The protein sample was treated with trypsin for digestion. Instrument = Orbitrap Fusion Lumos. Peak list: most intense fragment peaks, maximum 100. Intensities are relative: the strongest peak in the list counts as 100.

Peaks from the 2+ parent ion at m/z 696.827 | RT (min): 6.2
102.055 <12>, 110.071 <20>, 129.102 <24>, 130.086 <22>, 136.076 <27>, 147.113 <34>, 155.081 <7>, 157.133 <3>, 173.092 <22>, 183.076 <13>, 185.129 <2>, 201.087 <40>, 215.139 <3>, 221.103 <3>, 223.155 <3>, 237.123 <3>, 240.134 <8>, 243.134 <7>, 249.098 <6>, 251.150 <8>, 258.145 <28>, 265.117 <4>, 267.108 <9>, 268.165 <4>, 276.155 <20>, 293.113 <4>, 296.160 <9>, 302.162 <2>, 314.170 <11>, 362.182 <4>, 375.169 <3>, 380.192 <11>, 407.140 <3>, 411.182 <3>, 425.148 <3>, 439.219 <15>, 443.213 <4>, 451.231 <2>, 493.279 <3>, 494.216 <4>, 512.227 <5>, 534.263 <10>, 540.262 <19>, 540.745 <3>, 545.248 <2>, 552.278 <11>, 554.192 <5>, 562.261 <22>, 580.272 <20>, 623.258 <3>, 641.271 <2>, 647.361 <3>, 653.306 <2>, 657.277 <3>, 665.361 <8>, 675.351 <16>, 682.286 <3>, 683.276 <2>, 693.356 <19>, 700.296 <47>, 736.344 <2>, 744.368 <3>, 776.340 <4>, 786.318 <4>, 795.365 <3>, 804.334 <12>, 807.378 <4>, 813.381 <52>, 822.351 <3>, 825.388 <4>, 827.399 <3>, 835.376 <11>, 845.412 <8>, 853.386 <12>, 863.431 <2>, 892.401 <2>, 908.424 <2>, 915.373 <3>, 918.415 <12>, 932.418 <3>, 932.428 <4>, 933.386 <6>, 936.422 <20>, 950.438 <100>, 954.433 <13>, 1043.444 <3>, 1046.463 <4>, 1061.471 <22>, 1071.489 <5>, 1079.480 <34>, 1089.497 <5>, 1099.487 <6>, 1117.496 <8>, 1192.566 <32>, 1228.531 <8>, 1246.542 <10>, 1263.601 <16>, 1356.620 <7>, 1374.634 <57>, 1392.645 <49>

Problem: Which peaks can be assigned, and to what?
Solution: {"147.113": "y1", "276.155": "y2", "439.219": "y3", "540.262": "y4", "700.296": "y5", "813.381": "y6", "950.438": "y7", "1079.480": "y8", "1192.566": "y9", "1263.601": "y10", "201.087": "b2", "314.170": "b3", "443.213": "b4", "580.272": "b5", "693.356": "b6", "853.386": "b7", "954.433": "b8", "1117.496": "b9", "1246.542": "b10", "129.102": "y1-H2O", "130.086": "y1-NH3", "258.145": "y2-H2O", "682.286": "y5-H2O", "683.276": "y5-NH3", "795.365": "y6-H2O", "932.428": "y7-H2O", "1061.471": "y8-H2O", "183.076": "b2-H2O", "296.160": "b3-H2O", "562.261": "b5-H2O", "675.351": "b6-H2O", "835.376": "b7-H2O", "936.422": "b8-H2O", "1099.487": "b9-H2O", "1228.531": "b10-H2O", "102.055": "a1", "173.092": "a2", "552.278": "a5", "665.361": "a6", "825.388": "a7", "1089.497": "a9", "1392.645": "prec", "157.133": "int. AL-CO", "185.129": "int. AL", "215.139": "int. LE-CO", "223.155": "int. HL-CO", "237.123": "int. TY-CO", "243.134": "int. LE", "249.098": "int. EH-H2O", "251.150": "int. HL", "265.117": "int. TY", "267.108": "int. EH", "293.113": "int. YE", "362.182": "int. LEH-H2O", "375.169": "int. LC(+57.02)T", "380.192": "int. LEH", "407.140": "int. C(+57.02)TY-H2O", "411.182": "int. HLC(+57.02)", "425.148": "int. C(+57.02)TY", "451.231": "int. ALEH", "493.279": "int. LEHL", "512.227": "int. HLC(+57.02)T", "554.192": "int. C(+57.02)TYE", "110.071": "immonium H", "136.076": "immonium Y"}

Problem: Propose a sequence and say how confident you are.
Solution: EALEHLC(+57.02)TYEK
Posterior probability: 0.99
Lower-ranked matches: -

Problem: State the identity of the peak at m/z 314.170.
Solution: That peak, m/z 314.170, is b3: the first 3 residues (EAL), charge 1+.

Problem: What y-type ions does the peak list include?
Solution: y1, y2, y3, y4, y5, y6, y7, y8, y9 and y10.

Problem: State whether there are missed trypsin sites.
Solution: Count: 0.